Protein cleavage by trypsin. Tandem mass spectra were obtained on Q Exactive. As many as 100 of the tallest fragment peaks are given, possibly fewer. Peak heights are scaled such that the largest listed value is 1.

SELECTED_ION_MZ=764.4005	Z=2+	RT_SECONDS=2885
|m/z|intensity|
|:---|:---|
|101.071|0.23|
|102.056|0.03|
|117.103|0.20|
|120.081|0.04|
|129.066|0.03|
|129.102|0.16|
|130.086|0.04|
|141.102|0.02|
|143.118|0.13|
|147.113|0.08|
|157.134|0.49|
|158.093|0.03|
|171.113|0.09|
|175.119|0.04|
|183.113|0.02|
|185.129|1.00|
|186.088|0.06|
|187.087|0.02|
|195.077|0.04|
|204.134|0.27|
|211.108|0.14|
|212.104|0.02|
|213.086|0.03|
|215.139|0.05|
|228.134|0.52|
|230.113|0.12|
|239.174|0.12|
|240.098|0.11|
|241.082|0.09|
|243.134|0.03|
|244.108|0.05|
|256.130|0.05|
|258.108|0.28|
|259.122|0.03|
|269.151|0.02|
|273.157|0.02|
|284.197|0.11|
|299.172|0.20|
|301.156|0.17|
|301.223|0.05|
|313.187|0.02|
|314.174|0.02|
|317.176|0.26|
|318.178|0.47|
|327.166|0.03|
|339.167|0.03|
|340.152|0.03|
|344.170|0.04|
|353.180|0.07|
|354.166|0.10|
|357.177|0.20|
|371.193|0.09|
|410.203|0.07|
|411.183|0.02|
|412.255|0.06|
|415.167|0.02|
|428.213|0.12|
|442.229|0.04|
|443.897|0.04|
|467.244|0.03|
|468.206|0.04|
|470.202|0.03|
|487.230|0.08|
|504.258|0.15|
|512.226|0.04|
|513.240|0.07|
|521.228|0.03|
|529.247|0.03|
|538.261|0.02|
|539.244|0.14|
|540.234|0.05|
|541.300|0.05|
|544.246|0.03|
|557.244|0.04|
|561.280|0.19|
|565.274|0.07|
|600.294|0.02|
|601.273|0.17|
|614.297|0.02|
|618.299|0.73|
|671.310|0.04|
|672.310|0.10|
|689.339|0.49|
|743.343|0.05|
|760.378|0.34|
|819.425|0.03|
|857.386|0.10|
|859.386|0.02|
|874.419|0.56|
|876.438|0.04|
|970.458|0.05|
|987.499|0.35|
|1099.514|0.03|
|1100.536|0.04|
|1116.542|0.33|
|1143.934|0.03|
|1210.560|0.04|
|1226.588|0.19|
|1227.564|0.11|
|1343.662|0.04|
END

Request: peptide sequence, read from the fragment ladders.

The neutral mass is 1526.786 Da for the 2+ precursor at m/z 764.4005.

y ions: C-terminus first, starting mass water plus a proton (19.018):
y1 147.113: +128.095 = K
y2 204.134: +57.021 = G
y3 318.178: +114.044 = N
y4 504.258: +186.080 = W
y5 561.280: +57.022 = G
y6 618.299: +57.019 = G
y7 689.339: +71.040 = A
y8 760.378: +71.039 = A
y9 874.419: +114.041 = N
y10 987.499: +113.080 = L/I
y11 1116.542: +129.043 = E
y13 1343.662: +227.120 = a gap that fits A + R, or L/I + N, or Q + V (order open)
Gap between the last y ion and the whole peptide (MH+): 184.13 = a gap that fits A + L/I (order open)

The b ions, taken from the N-terminus, build up from a proton (1.007):
b2 185.129: +184.122 = a gap that fits A + L/I (order open)
b3 284.197: +99.068 = V
b4 412.255: +128.058 = Q
b5 541.300: +129.045 = E

So far the sequence reads <184.122>VQELNAAGGWNGK, with masses in place of the unread parts. Each L may be isoleucine.

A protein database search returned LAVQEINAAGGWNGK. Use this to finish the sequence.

Gap 184.122 -> LA (184.121)
The whole peptide comes to 1526.784 Da, against 1526.786 measured.

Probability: 99%
Assigned peaks:
185.129  b2
618.299  y6
874.419  y9
228.134  int. VQ
689.339  y7
157.134  a2
318.178  y3
987.499  y10
760.378  y8
1116.542  y11
258.108  int. QE
204.134  y2
101.071  immonium Q
357.177  int. VQE
299.172  int. AVQ
561.280  y5
1226.588  y12-H2O
601.273  y6-NH3
129.102  y1-H2O
504.258  y4
143.118  int. AV-CO
428.213  int. AVQE
230.113  int. QE-CO
284.197  b3
240.098  int. QE-H2O
1227.564  y12-NH3
857.386  y9-NH3
672.310  y7-NH3
371.193  int. QEI
171.113  int. AV
487.230  y4-NH3
147.113  y1
353.180  int. QEI-H2O
186.088  int. NA
412.255  b4
215.139  int. EI-CO
743.343  y8-NH3
541.300  b5
244.108  int. GW
1343.662  y13
130.086  y1-NH3
339.167  int. VQE-H2O
243.134  int. EI
1099.514  y11-NH3
158.093  int. NA-CO
102.056  immonium E
544.246  y5-NH3
129.066  int. AG
614.297  y12-NH3^2